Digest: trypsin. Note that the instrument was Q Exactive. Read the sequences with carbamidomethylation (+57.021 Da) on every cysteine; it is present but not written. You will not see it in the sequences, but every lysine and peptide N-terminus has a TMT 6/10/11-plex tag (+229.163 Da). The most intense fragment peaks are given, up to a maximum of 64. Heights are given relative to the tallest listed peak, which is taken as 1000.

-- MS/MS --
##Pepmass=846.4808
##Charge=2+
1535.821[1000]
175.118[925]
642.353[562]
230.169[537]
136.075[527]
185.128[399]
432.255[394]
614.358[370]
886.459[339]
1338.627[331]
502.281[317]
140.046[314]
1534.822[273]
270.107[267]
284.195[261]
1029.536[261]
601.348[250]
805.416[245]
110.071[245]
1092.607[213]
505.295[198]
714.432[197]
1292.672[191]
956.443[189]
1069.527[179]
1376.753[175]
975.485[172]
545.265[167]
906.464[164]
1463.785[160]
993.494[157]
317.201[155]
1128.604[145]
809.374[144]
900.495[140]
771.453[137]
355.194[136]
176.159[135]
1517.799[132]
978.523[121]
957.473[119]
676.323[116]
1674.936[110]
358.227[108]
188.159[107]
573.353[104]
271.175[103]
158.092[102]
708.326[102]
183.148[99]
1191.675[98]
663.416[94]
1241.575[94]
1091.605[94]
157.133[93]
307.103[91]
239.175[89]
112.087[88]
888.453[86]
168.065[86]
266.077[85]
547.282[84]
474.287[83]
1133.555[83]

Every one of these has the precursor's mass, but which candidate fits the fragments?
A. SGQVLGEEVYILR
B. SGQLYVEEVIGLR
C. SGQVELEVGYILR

Option A.

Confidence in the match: 0.99
Annotation:
y1 175.118
whole tag 230.169
immonium Y 136.075
b3 502.281
b8 1029.536
b4 601.348
b5 714.432
b1 317.201
b9 1128.604
b7 900.495
b6 771.453
y8 978.523
a4 573.353
y2-NH3 271.175
y1-NH3 158.092
y5 663.416
y9 1091.605
immonium R-NH3 112.087
a3 474.287